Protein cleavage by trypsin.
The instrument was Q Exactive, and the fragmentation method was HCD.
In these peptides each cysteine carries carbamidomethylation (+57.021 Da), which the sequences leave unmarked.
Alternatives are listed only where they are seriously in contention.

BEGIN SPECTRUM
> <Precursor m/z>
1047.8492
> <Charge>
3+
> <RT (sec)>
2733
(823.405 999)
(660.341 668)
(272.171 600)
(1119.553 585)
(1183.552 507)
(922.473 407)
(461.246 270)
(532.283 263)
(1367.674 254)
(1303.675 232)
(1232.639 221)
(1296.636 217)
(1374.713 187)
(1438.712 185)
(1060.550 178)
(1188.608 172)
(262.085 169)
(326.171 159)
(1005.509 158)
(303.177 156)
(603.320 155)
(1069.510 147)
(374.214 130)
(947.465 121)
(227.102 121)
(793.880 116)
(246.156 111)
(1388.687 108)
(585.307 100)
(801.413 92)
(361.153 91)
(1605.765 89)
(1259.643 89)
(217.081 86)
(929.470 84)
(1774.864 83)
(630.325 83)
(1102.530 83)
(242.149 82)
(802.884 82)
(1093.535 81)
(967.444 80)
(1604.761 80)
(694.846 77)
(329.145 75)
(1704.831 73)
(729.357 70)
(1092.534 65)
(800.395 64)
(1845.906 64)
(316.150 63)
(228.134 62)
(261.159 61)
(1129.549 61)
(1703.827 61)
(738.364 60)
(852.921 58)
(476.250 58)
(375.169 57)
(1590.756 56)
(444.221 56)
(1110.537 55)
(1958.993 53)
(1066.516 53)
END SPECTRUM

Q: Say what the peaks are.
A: 246.156: y2, 303.177: y3, 374.214: y4, 461.246: y5, 532.283: y6, 603.320: y7, 660.341: y8, 823.405: y9, 922.473: y10, 1069.510: y11, 1183.552: y12, 1296.636: y13, 1367.674: y14, 1438.712: y15, 585.307: b5, 800.395: b8, 947.465: b9, 1060.550: b10, 1188.608: b11, 1259.643: b12, 630.325: b12++, 1388.687: b13, 694.846: b13++, 738.364: b14++, 1604.761: b15, 802.884: b15++, 1703.827: b16, 1774.864: b17, 1845.906: b18, 1958.993: b19, 1110.537: b21++, 444.221: y5-NH3, 1005.509: y11-CH4SO, 1119.553: y12-CH4SO, 1232.639: y13-CH4SO, 1303.675: y14-CH4SO, 1374.713: y15-CH4SO, 729.357: b14-H2O++, 793.880: b15-H2O++, 217.081: internal ES, 227.102: internal PE, 228.134: internal IN, 242.149: internal IQ, 261.159: internal FI, 262.085: internal NM[Oxidation], 316.150: internal SEV, 326.171: internal PEV, 329.145: internal QAE, 361.153: internal NM[Oxidation]V, 375.169: internal INM[Oxidation], 1605.765: b15 13C, 1704.831: b16 13C

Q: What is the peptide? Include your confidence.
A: KMPEVGGTFIQAESEVAAINM[Oxidation]VYGAASAGAR
Reliability: 0.99